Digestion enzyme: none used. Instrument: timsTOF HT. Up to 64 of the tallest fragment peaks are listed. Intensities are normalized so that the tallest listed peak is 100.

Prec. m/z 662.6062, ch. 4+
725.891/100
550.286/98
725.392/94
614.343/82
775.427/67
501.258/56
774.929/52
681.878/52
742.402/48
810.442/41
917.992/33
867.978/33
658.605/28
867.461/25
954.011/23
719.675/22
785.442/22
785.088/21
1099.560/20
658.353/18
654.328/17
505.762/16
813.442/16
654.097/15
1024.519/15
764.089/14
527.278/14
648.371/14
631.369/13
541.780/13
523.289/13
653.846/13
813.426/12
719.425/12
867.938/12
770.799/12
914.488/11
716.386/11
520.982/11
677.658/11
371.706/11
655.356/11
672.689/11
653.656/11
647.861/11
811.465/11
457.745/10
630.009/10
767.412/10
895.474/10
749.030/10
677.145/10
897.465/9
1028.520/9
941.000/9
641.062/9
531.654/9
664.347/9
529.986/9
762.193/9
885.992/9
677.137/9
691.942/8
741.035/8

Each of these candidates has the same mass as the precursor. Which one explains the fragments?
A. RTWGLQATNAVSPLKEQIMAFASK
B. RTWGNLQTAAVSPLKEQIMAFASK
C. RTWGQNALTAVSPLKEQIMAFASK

A (RTWGLQATNAVSPLKEQIMAFASK). How many b and y ions match? 23 for A, 15 for B and 15 for C.

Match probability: 99%
Interpreted peaks: y5 at 523.289, y6 at 654.328, y7 at 767.412, y8 at 895.474, y9 at 1024.519, y12^2+ at 681.878, y13^2+ at 725.392, y14^2+ at 774.929, y15^2+ at 810.442, y16^2+ at 867.461, y17^2+ at 917.992, y20^3+ at 716.386, b4 at 501.258, b5 at 614.343, b6 at 742.402, b6^2+ at 371.706, b7 at 813.442, b8 at 914.488, b8^2+ at 457.745, b9 at 1028.520, b10 at 1099.560, b10^2+ at 550.286, b17^2+ at 941.000, b8-17 at 897.465, b9-18^2+ at 505.762, b10-17^2+ at 541.780, b16-18^2+ at 867.978, a7 at 785.442, parent-17^4+ at 658.353, parent-17^4+ iso1 at 658.605, y13^2+ iso1 at 725.891, y14^2+ iso1 at 775.427